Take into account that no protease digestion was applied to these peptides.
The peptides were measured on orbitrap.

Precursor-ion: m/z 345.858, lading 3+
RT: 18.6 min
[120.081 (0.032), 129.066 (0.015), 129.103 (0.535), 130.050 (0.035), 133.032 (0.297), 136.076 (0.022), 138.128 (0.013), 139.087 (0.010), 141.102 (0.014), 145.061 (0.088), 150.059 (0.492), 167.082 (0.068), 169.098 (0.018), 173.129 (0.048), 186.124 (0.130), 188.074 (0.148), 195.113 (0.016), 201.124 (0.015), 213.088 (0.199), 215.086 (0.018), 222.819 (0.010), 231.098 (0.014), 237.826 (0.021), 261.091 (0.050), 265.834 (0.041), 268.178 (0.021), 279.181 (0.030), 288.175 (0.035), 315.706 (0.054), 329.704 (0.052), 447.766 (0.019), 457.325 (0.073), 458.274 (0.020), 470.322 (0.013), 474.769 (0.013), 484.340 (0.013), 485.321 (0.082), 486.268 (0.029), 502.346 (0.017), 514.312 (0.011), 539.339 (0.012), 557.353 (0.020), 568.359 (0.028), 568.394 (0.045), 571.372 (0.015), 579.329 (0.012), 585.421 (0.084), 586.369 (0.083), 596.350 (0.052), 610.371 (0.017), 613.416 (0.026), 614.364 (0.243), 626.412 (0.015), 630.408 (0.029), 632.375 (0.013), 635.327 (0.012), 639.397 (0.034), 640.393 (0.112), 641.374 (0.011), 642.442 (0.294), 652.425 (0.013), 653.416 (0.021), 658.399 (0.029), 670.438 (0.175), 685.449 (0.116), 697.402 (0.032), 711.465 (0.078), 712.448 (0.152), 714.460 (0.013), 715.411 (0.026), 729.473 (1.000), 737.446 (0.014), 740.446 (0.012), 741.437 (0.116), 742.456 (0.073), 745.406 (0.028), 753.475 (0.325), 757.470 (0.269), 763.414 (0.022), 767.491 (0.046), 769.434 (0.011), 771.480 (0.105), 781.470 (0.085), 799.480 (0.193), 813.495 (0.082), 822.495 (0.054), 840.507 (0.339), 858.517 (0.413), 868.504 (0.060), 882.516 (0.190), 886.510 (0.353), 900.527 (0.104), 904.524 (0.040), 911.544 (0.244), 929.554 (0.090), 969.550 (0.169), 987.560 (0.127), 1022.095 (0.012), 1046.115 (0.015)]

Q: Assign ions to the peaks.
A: 145.061: b(2)+, 150.059: y(1)+, 261.091: y(2)-H2O+, 279.181: b(5)++, 329.704: b(6)++, 474.769: y(8)++, 539.339: b(5)-H2O+, 557.353: b(5)+, 630.408: a(6)+, 640.393: b(6)-H2O+, 641.374: b(6)-NH3+, 658.399: b(6)+, 729.473: a(7)+, 740.446: b(7)-NH3+, 745.406: y(6)-H2O+, 757.470: b(7)+, 763.414: y(6)+, 858.517: a(8)+, 868.504: b(8)-H2O+, 886.510: b(8)+

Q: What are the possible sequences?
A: SGKKRTVEM [almost certain, 99%]

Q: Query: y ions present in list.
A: y1, y6 and y8.

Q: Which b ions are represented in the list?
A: b2, b5, b6, b7 and b8.

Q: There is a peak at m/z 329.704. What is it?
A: Peak at m/z 329.704, assigned b(6)++: the first 6 residues (SGKKRT), charge 2+.